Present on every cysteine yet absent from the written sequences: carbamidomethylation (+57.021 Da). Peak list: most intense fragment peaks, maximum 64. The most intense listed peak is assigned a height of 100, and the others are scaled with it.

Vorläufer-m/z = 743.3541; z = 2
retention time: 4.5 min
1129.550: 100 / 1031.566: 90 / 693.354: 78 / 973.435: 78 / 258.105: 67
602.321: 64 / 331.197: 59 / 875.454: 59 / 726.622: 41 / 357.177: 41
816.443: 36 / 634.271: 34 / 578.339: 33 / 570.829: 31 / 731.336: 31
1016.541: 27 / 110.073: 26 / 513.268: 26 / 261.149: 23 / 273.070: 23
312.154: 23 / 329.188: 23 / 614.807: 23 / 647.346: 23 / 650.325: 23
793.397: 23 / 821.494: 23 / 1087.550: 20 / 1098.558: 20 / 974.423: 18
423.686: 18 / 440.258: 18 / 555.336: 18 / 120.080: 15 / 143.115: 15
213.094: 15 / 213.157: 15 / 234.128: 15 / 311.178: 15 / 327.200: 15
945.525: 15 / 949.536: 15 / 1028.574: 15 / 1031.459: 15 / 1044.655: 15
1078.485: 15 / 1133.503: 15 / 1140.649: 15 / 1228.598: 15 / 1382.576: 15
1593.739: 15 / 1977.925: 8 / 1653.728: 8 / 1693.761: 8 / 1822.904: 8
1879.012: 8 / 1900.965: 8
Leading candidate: ADAVGVT[+79.9663]VDGLFNK, very strong, 99%
Formula: C62H101N16O24P; Precursor error: +1.6 ppm; Intensity explained: 42%; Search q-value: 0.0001; Observed mass: 1484.694 Da; Stretches of unproven order: A1-D2, G5-V6, T7-V8, G10-L11, F12-K14
Interpreted peaks: imm F (120.08), b3 (258.11), b4 (357.18), b6 (513.27), y5 (578.34), y11++ (614.81), y12++ (650.33), y6 (693.35), y8-H3PO4 (875.45), y8 (973.44), y10-H3PO4 (1031.57), b11 (1078.49), y10 (1129.55), y11 (1228.60)

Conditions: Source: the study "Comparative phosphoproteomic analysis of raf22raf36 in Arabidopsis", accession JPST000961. Species of origin: Arabidopsis thaliana. Phosphopeptide-enriched protein digests from Arabidopsis plants analysed by LC-MS/MS on a TripleTOF 5600. The proteins were cleaved with trypsin. The data come from TripleTOF 5600.